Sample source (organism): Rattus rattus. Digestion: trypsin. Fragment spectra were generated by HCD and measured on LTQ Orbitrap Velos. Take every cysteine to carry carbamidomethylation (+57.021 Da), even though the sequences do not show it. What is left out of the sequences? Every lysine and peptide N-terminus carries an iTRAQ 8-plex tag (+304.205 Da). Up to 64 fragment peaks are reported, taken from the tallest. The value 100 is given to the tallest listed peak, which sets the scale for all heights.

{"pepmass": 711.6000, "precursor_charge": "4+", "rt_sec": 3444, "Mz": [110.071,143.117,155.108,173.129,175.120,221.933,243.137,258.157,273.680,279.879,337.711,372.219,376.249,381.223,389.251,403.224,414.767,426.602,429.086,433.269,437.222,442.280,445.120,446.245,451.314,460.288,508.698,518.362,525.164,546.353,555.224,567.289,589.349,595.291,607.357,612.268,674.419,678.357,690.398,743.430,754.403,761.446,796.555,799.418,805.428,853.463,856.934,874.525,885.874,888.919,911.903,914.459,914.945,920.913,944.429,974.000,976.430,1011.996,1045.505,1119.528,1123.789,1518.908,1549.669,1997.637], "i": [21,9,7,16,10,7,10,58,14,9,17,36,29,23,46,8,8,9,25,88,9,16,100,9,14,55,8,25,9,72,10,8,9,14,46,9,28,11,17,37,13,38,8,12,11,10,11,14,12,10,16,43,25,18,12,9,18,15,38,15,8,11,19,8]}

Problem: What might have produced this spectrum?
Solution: AGLQSLEASGHLEDDFDM[+15.9949]FALTR
ID confidence: 99%

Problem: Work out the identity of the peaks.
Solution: 175.12: y1; 389.25: y3; 460.29: y4; 607.36: y5; 754.40: y6; 920.91: y16++; 376.25: b1; 433.27: b2; 546.35: b3; 674.42: b4; 761.45: b5; 874.53: b6; 678.36: b11++; 799.42: b13++; 856.93: b14++; 914.46: b15++; 1045.51: b17++; 258.16: y2-H2O; 372.22: y3-NH3; 442.28: y4-H2O; 589.35: y5-H2O; 690.40: y6-CH4SO; 805.43: y7-CH4SO; 888.92: y16-CH4SO++; 911.90: y16-H2O++; 976.43: y17-H2O++; 743.43: b5-H2O; 518.36: a3; 243.14: internal-LE; 437.22: internal-GHLE; 525.16: internal-DFDM[+15.9949]; 110.07: imm(H); 914.95: b15++ M+1

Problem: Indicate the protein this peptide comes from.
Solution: Target of myb1 homolog (Chicken), isoform CRA_a (Tom1, A6JY95, Rattus norvegicus), residues 351 to 373.

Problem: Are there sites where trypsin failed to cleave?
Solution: None were missed.